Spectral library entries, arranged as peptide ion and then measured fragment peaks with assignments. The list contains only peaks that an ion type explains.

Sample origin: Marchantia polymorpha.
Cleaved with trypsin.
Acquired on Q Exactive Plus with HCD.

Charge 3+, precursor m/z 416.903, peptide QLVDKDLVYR
(101.071,8) (a1+)
(136.076,17) (immonium Y)
(158.092,9) (y1-NH3+)
(175.118,47) (y1+)
(185.164,15) (internal LV-CO)
(187.107,7) (internal VD-CO)
(213.159,5) (internal LV)
(214.154,17) (a2+)
(215.102,8) (internal VD)
(224.139,29) (b2-H2O+)
(225.122,6) (b2-NH3+)
(242.148,5) (b2+)
(244.129,17) (internal DK)
(321.154,17) (y2-NH3+)
(323.206,12) (b3-H2O+)
(338.181,100) (y2+)
(341.181,36) (b6-H2O++)
(359.155,14) (internal DKD)
(388.718,10) (y6-NH3++)
(397.231,27) (y6++)
(397.726,16) (b7-H2O++)
(410.898,37) (prec-H2O+++)
(437.250,96) (y3+)
(445.738,7) (y7-H2O++)
(446.234,5) (y7-NH3++)
(454.744,34) (y7++)
(458.223,12) (internal VDKD)
(495.273,7) (y8-H2O++)
(504.278,24) (y8++)
(550.333,68) (y4+)
(566.327,6) (b5-H2O+)
(665.360,76) (y5+)
(682.338,32) (b6-NH3+)
(793.454,14) (y6+)
(795.424,9) (b7-NH3+)
(908.481,17) (y7+)
Match probability: 0.99

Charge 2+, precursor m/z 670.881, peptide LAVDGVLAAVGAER
(143.117,2) (internal AV-CO)
(157.133,22) (a2+)
(171.112,4) (internal AV)
(175.119,10) (y1+)
(185.128,58) (b2+)
(215.102,4) (internal VD)
(242.149,3) (internal AAV)
(270.180,5) (internal GVL)
(272.123,18) (internal VDG)
(284.196,8) (b3+)
(286.140,6) (internal AVD)
(304.160,3) (y2+)
(341.218,4) (internal GVLA)
(343.159,7) (internal AVDG)
(357.175,6) (internal VGAE)
(371.190,6) (internal VDGV)
(375.197,3) (y3+)
(385.207,8) (internal DGVL)
(399.224,7) (b4+)
(428.250,6) (a5+)
(432.219,23) (y4+)
(438.231,6) (b5-H2O+)
(456.242,19) (b5+)
(531.286,15) (y5+)
(555.313,10) (b6+)
(602.324,34) (y6+)
(673.361,60) (y7+)
(786.444,100) (y8+)
(885.513,12) (y9+)
(942.533,37) (y10+)
(1057.560,57) (y11+)
(1156.629,19) (y12+)
Match probability: 0.99

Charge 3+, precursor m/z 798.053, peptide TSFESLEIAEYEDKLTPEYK
(102.055,5) (immonium E)
(120.080,100) (immonium F)
(129.102,9) (y1-H2O+)
(136.075,11) (immonium Y)
(147.112,11) (y1+)
(161.091,46) (a2+)
(171.076,6) (b2-H2O+)
(173.128,5) (internal SL-CO)
(189.086,38) (b2+)
(201.122,8) (internal SL)
(207.112,15) (internal SF-CO)
(215.138,6) (internal LT)
(227.102,5) (internal PE)
(235.107,10) (internal SF)
(243.133,9) (internal LE)
(249.122,20) (internal FE-CO)
(277.117,25) (internal FE)
(310.175,31) (y2+)
(312.153,6) (internal ESL-H2O)
(318.143,30) (b3-H2O+)
(330.164,15) (internal ESL)
(336.154,6) (b3+)
(346.138,6) (internal SFE-H2O)
(364.148,15) (internal SFE)
(459.208,7) (internal ESLE)
(465.199,6) (b4+)
(536.270,47) (y4+)
(637.316,14) (y5+)
(643.320,8) (y10++)
(707.838,5) (y11++)
(743.356,19) (y12++)
(750.393,7) (y6+)
(799.898,21) (y13++)
(855.411,5) (y14-H2O++)
(864.419,25) (y14++)
(878.498,7) (y7+)
(920.962,13) (y15++)
(964.476,47) (y16++)
(993.518,7) (y8+)
(1019.993,7) (y17-H2O++)
(1028.997,23) (y17++)
(1102.532,18) (y18++)
(1122.559,9) (y9+)
(1285.629,13) (y10+)
(1414.670,10) (y11+)
(1485.704,18) (y12+)
(1598.795,6) (y13+)
Match probability: 0.99

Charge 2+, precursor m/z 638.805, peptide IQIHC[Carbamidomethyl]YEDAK
(110.071,27) (immonium H)
(129.102,56) (y1-H2O+)
(130.086,22) (y1-NH3+)
(136.076,10) (immonium Y)
(147.112,38) (y1+)
(200.138,8) (y2-H2O+)
(214.154,9) (a2+)
(218.150,74) (y2+)
(225.123,16) (b2-NH3+)
(242.149,100) (b2+)
(251.150,9) (internal IH)
(298.096,7) (internal HC[Carbamidomethyl])
(333.176,13) (y3+)
(461.689,20) (y7++)
(462.218,7) (y4+)
(464.297,11) (a4+)
(492.294,10) (b4+)
(518.232,15) (y8++)
(573.254,18) (y9-H2O++)
(573.746,29) (y9-NH3++)
(582.263,8) (y9++)
(625.284,13) (y5+)
(629.798,12) (prec-H2O++)
(630.292,17) (prec-NH3++)
(652.325,10) (b5+)
(785.313,34) (y6+)
(922.371,60) (y7+)
(1035.447,49) (y8+)
(1059.457,36) (b8+)
Match probability: 0.99